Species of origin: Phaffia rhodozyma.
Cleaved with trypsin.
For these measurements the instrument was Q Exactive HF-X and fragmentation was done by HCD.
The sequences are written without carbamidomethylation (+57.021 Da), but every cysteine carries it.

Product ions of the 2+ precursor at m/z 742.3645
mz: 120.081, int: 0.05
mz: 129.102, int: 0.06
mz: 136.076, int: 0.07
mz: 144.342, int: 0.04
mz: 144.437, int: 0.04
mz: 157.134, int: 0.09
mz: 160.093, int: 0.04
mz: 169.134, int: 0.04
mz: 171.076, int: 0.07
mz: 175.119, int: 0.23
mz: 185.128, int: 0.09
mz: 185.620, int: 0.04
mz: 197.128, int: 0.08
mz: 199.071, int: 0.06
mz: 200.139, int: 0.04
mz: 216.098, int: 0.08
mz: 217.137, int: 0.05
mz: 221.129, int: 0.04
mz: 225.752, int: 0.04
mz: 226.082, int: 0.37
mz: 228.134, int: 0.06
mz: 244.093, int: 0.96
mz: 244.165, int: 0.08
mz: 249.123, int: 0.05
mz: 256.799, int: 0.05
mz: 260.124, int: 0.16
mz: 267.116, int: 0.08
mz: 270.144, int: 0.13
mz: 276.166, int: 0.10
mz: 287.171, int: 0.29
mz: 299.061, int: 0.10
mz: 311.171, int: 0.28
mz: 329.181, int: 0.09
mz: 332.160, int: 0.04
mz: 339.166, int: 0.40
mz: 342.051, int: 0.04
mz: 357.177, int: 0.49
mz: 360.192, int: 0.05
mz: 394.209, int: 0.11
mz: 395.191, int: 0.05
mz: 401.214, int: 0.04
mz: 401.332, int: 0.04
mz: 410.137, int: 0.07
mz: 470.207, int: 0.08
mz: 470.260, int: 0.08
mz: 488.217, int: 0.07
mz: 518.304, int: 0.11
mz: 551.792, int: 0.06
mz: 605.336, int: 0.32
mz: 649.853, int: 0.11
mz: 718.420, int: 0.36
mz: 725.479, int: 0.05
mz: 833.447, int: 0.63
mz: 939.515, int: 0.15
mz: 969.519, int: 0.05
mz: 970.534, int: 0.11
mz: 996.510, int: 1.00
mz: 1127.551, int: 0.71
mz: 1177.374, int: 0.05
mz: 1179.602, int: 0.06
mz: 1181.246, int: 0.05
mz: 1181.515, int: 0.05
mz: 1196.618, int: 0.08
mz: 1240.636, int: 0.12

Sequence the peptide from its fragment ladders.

Precursor record: m/z 742.3645 | charge 2+ | neutral mass 1482.714 Da.

Stepping through the y ions from the C-terminus, beginning from water plus a proton (19.018):
y1 175.119: +156.101 = R
y2 276.166: +101.047 = T
y? 518.304: +242.138 = a gap that could be E + L/I, or K + N
y? 605.336: +87.032 = S
y? 718.420: +113.084 = L/I
y? 833.447: +115.027 = D
y? 996.510: +163.063 = Y
y? 1127.551: +131.041 = M
y? 1240.636: +113.085 = L/I
Last y ion to MH+: 243.09 = a gap that could be D + Q, or E + N, or G + W

b ladder, starting at 1.007 for a proton, read from the N-terminus:
b2 244.093: +243.086 = a gap that could be D + Q, or E + N, or G + W
b3 357.177: +113.084 = L/I
b4 488.217: +131.040 = M

That gives [243.086]LMYDLS[242.138]TR; these steps do not settle the rest. I and L are not distinguished.

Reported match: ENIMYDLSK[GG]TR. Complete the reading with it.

- EN: calculated 243.086, observed 243.086
- K[GG]: calculated 242.138, observed 242.138
Total: 1482.714 Da calculated, 1482.714 Da from the precursor.

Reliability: 99%
Ion assignments: 175.119 y1 +R | 276.166 y2 +T | 518.304 y3 +K[GG] | 605.336 y4 +S | 718.420 y5 +L | 833.447 y6 +D | 996.510 y7 +Y | 1127.551 y8 +M | 1240.636 y9 +I | 244.093 b2 +EN | 357.177 b3 +I | 488.217 b4 +M | 226.082 b2-H2O | 339.166 b3-H2O | 470.207 b4-H2O | 216.098 a2 | 329.181 a3 | 200.139 internal-NI-CO | 228.134 internal-NI | 410.137 internal-MYD | 136.076 imm Y